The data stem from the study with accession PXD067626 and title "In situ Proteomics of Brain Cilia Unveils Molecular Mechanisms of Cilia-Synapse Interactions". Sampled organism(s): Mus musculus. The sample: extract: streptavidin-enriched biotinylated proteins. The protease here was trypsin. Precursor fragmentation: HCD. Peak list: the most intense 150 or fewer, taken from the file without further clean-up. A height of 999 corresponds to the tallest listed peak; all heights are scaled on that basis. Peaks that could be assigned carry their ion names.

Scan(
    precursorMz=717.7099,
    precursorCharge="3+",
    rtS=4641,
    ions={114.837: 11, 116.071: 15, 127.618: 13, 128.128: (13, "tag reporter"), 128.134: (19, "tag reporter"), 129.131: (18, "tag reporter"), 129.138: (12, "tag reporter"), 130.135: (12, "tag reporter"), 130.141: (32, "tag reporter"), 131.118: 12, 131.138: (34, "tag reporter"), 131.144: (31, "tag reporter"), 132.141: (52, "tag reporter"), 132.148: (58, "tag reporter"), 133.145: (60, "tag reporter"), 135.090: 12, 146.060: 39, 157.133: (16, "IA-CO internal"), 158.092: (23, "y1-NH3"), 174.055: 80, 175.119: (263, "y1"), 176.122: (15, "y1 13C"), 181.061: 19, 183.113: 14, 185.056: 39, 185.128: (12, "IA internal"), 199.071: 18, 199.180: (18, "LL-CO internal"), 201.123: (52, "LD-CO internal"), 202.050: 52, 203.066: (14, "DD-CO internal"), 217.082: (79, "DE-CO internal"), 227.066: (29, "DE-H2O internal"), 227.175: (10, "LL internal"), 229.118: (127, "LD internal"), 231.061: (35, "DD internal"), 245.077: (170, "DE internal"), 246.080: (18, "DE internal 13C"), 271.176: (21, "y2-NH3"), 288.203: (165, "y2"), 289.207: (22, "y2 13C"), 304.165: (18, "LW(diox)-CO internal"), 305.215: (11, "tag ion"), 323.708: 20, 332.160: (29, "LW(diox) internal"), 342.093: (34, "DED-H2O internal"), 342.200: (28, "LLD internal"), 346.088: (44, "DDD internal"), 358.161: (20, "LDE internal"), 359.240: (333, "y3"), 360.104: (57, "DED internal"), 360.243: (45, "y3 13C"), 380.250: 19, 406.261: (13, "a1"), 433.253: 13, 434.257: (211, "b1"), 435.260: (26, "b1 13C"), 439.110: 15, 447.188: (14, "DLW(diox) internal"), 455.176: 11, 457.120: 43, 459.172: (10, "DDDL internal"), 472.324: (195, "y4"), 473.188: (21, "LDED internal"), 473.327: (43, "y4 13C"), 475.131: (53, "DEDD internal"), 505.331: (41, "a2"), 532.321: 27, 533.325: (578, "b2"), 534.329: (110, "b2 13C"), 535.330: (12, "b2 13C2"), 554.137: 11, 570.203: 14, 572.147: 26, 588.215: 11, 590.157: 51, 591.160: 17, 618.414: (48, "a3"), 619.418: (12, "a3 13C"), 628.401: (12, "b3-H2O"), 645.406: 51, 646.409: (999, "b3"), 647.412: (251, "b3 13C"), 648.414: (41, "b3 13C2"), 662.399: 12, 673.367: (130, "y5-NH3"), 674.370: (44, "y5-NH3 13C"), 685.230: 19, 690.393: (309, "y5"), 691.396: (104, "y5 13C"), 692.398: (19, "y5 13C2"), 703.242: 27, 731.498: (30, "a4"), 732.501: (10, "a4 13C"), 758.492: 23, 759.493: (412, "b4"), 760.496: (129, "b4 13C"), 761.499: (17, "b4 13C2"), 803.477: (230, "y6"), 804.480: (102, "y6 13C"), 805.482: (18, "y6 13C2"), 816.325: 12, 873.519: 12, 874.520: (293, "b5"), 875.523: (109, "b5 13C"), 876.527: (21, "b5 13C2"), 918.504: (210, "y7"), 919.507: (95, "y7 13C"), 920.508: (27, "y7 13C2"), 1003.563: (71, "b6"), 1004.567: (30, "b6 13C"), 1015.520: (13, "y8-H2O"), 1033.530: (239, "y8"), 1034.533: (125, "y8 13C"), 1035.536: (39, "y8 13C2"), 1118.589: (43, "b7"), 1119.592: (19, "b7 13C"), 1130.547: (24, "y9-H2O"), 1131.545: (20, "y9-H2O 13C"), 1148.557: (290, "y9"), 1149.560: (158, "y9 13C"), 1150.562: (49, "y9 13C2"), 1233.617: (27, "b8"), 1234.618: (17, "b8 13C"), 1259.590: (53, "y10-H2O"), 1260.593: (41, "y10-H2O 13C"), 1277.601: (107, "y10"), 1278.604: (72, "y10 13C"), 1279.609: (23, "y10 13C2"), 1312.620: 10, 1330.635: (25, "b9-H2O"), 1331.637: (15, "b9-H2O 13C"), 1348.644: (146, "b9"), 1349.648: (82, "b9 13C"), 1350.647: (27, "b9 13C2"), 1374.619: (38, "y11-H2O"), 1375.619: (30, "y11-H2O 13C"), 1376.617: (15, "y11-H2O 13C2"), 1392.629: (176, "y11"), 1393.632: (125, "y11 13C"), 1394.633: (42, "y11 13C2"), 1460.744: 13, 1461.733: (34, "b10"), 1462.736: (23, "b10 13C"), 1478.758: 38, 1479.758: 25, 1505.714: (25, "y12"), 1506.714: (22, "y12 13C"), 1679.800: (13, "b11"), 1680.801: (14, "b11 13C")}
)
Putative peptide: (tmtpro)-EVLLDEDDDLW(diox)IALR
Conf.: 90%
Chemical formula: C89[13C]7H152N20[15N]2O33 | Intensity explained: 92% | Protein's organism: Mus musculus | Precursor neutral mass: 2150.108 Da